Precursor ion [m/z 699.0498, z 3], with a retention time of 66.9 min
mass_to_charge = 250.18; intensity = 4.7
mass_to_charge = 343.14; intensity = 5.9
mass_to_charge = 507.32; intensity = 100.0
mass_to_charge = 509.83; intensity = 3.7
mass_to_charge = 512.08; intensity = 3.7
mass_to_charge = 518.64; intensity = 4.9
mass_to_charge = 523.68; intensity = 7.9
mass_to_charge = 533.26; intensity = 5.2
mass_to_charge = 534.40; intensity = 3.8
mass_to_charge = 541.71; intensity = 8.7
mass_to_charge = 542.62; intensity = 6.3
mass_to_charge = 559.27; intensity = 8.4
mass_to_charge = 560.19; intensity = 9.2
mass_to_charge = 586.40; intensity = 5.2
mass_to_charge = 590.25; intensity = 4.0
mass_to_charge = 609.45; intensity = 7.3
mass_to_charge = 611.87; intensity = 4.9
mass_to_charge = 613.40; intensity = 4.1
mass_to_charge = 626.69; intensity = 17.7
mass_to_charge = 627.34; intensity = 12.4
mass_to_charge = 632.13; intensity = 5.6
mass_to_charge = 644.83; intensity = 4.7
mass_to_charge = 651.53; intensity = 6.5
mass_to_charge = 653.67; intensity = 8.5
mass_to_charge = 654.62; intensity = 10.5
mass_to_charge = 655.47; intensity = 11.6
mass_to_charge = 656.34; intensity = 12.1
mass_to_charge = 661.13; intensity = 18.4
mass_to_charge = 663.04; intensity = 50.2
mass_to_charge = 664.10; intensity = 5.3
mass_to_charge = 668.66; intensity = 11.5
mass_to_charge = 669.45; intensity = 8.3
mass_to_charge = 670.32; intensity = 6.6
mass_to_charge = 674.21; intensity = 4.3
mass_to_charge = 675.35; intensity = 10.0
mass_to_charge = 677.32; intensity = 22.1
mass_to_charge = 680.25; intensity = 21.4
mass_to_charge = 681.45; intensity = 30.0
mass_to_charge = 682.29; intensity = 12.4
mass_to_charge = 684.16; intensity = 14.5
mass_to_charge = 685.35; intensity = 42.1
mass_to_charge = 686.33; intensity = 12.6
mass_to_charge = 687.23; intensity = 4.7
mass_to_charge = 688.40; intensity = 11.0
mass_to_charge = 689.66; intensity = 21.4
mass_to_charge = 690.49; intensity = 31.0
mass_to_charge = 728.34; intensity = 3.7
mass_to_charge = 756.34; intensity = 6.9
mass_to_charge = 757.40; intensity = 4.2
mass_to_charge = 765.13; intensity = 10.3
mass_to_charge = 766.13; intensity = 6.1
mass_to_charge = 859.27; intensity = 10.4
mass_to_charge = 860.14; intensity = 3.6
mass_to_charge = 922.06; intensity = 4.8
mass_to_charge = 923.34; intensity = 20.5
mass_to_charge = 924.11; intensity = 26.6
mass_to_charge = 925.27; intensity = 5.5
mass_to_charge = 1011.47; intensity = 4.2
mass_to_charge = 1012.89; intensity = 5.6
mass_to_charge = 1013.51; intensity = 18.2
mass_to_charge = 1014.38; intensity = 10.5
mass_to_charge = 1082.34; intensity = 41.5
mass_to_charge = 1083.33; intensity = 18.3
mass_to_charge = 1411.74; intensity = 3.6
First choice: K[+6.0201]TYITDPVSAPC[+57.0215]APPLQPK[+6.0201] (prob. 0.99)
Chemical formula: C82[13C]12H151N23O28S | Error: +2.6 ppm | Intensity explained: 47% | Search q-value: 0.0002 | Precursor neutral mass: 2094.128 Da | Stretches of unproven order: K1-I4, P7-V8, P14-L16, P18-K19
Assigned peaks: [(250.18, "y_2"), (343.14, "y_6 2+"), (507.32, "y_9 2+"), (512.08, "b_4"), (541.71, "b_10 2+"), (586.40, "y_11 2+"), (590.25, "b_11 2+"), (613.40, "b_5"), (626.69, "y_12-H2O 2+"), (661.13, "b_12-H2O 2+"), (675.35, "y_13-H2O 2+"), (684.16, "y_13 2+"), (685.35, "y_6"), (686.33, "y_6 13C"), (728.34, "b_6"), (756.34, "y_7"), (757.40, "y_7 13C"), (859.27, "b_16 2+"), (923.34, "b_17 2+"), (1011.47, "b_9"), (1013.51, "y_9"), (1014.38, "y_9 13C"), (1082.34, "b_10"), (1083.33, "b_10 13C")]

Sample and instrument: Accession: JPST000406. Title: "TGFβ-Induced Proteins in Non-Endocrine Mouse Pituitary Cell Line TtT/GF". This one is from Mus musculus. Sample details: strain: TtT/GF; material: cultured cells; silac mix: vehicle (light) and SB431542 TGFβ receptor I inhibitor (heavy); fraction: fraction 20. Protein digestion was performed with trypsin. The instrument in this experiment was LTQ Orbitrap. Low-resolution MS/MS; allow 0.5 m/z on fragment masses.